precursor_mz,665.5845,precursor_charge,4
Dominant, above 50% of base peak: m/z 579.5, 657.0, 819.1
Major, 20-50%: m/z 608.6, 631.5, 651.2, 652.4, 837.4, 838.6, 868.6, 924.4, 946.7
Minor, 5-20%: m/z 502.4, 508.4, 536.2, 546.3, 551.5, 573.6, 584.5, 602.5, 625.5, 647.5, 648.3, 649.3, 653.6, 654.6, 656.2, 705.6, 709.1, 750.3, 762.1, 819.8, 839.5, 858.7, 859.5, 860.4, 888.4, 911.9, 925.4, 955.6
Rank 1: NKVLEPKDEPSATLNVSSVDC[+57.0215]QTK
Chance of being right: 99%
PTMs: carbamidomethylation on C21 | Monoisotopic mass: 2658.3171 Da | Mass error: -3.1 ppm | Intensity explained: 59% | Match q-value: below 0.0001 | Protein match: Protein-glutamine gamma-glutamyltransferase 4 (CGI_10001531, K1PKF5) | Position in protein: 51-74
Annotated peaks:
* 536.2 = y4
* 651.2 = y5
* 750.3 = y6
* 837.4 = y7
* 924.4 = y8
* 584.5 = b5
* 705.6 = b13^2+
* 762.1 = b14^2+
* 819.1 = b15^2+
* 579.5 = b16^3+
* 911.9 = b17^2+
* 608.6 = b17^3+
* 955.6 = b18^2+
* 838.6 = b23^3+
* 946.7 = b18-H2O^2+
* 859.5 = b16-H2O^2+ or y16-H2O^2+
* 868.6 = b16^2+ or y16^2+
* 925.4 = y8 M+1

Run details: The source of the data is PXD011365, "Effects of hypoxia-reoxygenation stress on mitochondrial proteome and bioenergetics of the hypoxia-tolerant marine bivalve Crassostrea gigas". Sampled organism(s): Magallana gigas. Experimental condition: material: gill mitochondria; extract: phosphoprotein-enriched mitochondrial proteins. The peptides come from proteins digested with trypsin. Expect fragment mass errors of up to 0.5 m/z.